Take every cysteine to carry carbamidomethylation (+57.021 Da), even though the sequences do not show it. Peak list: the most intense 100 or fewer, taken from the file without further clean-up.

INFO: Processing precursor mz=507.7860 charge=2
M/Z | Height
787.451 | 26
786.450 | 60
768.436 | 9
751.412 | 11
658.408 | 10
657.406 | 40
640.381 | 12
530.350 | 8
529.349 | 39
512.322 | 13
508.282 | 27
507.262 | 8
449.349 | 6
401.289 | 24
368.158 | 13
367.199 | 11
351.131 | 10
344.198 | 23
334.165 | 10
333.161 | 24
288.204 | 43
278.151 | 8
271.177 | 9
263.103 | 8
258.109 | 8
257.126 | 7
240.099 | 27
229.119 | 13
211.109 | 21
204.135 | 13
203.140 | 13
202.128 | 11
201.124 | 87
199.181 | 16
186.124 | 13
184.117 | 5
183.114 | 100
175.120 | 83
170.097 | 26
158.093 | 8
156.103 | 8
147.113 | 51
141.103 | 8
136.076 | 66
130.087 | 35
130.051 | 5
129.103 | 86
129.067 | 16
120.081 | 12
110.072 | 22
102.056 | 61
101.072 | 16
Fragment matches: 101.072 = imm Q, 102.056 = a1, 158.093 = y1-NH3, 175.120 = y1, 201.124 = a2, 202.128 = a2 isotope, 211.109 = b2-H2O, 229.119 = b2, 240.099 = int. EQ-H2O, 257.126 = int. QQ, 258.109 = int. EQ, 271.177 = y2-NH3, 288.204 = y2, 401.289 = y3, 512.322 = y4-NH3, 529.349 = y4, 530.350 = y4 isotope, 640.381 = y5-NH3, 657.406 = y5, 658.408 = y5 isotope, 768.436 = y6-H2O, 786.450 = y6, 787.451 = y6 isotope
Candidate: EVEQQLIR (confidence 0.99)
Monoisotopic mass: 1013.5506 Da | Share of listed intensity explained: 49% | Backbone bonds with an ion: 6 of 7 | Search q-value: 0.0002 | Taxon: Equus caballus | Precursor neutral mass: 1013.557 Da | Stretches of unproven order: E1-V2

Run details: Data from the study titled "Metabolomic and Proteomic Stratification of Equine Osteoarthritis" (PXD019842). The sample comes from Equus caballus. Recorded for this sample: material: synovial fluid; extract: ProteoMiner depleted. Proteins were proteolysed with trypsin. The experiment used Q Exactive as its mass spectrometer.